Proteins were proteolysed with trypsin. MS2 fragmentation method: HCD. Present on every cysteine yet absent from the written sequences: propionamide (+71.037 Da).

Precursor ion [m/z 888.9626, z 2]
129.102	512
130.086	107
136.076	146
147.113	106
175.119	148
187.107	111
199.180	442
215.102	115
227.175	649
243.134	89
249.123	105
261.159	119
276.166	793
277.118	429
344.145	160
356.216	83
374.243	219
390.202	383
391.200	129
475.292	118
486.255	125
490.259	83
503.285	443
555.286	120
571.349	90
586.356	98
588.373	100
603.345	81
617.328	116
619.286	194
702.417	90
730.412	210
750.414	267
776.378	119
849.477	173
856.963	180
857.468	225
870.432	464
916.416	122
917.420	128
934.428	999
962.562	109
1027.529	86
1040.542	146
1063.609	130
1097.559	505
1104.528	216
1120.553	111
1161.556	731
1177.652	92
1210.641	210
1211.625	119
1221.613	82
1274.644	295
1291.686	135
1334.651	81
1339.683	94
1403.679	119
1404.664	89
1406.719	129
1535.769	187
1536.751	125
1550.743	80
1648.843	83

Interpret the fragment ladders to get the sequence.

The precursor is at m/z 888.9626, its charge is 2+, and its neutral mass is 1775.911 Da.

The y ladder begins at 19.018 (water plus a proton) and is read from the C-terminus:
y1 147.113: +128.095 = K
y 934.428: +787.315 = a gap of unknown composition
y 1104.528: +170.100 = a gap that may be A + V, or G + L/I (this step gives no order)
y 1161.556: +57.028 = G
y 1274.644: +113.088 = L/I
y 1403.679: +129.035 = E
y 1550.743: +147.064 = F
Subtract the last y ion from the whole peptide (MH+): 226.17 = maybe L/I + L/I

With a proton (1.007) as the starting point, the b ladder from the N-terminus reads:
b2 227.175: +226.168 = maybe L/I + L/I
b3 374.243: +147.068 = F
b4 503.285: +129.042 = E
b 730.412: +227.127 = a gap that may be A + R, or L/I + N, or Q + V (this step gives no order)

Across the two ladders, b 730.412 to the complement of y 1104.528: 57.01 = G
Across the two ladders, b 730.412 to the complement of y 934.428: 113.09 = L/I

Combined: [226.168]FELGGL[787.315]K. These steps give only the mass of each gap. Each L may be isoleucine.

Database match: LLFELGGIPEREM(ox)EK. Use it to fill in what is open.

226.168: LL, 226.168 by calculation
787.315: PEREM(ox)E, 787.317 by calculation
Calculated mass 1775.913 Da; observed 1775.911 Da.

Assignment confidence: very high
Matched peaks:
147.113,y1
934.428,y7
1104.528,y9
1161.556,y10
1274.644,y11
1403.679,y12
1550.743,y13
227.175,b2
374.243,b3
503.285,b4
730.412,b7
129.102,y1-H2O
130.086,y1-NH3
870.432,y7-CH4SO
916.416,y7-H2O
1040.542,y9-CH4SO
1097.559,y10-CH4SO
1210.641,y11-CH4SO
1339.683,y12-CH4SO
199.180,a2
475.292,a4
702.417,a7
856.963,p-CH4SO++
390.202,internal-LFE
857.468,p-CH4SO++ M+1
917.420,y7-H2O M+1